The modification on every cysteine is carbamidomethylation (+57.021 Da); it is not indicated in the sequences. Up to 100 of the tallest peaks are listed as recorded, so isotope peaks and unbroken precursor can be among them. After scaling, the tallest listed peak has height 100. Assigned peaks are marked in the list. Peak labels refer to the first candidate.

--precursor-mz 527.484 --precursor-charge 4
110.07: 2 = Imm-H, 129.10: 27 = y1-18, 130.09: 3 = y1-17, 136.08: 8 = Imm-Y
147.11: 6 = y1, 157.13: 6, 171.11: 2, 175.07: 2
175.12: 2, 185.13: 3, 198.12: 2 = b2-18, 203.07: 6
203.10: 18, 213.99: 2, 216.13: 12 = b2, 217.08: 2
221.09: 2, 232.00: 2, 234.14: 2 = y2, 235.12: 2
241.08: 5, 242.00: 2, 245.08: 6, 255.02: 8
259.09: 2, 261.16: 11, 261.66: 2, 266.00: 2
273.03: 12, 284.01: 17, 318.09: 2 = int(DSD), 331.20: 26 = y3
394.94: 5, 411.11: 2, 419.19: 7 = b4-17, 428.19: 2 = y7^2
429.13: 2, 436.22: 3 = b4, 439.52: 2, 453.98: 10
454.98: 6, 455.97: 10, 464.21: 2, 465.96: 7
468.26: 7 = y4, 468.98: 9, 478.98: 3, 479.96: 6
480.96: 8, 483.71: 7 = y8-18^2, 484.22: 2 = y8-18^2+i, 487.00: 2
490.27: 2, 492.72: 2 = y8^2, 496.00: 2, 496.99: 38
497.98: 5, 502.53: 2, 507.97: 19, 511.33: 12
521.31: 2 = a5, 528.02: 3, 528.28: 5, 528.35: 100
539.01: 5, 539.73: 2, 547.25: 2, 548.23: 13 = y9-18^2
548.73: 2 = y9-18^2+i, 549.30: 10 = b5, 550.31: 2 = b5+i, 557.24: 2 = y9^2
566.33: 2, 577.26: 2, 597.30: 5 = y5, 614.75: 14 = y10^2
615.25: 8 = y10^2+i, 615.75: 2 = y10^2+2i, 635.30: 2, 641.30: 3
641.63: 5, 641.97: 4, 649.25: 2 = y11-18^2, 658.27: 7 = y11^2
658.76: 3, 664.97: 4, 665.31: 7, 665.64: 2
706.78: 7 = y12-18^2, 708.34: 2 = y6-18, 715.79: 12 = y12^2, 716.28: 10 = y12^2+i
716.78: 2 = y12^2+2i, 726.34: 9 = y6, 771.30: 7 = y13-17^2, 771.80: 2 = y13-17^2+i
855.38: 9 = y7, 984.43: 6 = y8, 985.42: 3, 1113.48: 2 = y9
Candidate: SKYGLQDSDEEEEEHPSK
Probability correct: 99%
Mods: none
Molecular formula: C87H131N23O38
Share of listed intensity explained: 38%
Cleavages seen: 15 of 17
Protein match: Nuclear pore complex protein Nup98-Nup96 (NUP98, P52948)
Residues: 881-898
Taxon: Homo sapiens
Measured neutral mass: 2105.907 Da

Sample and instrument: Species of origin: Homo sapiens. The technique used to fragment the peptides was HCD.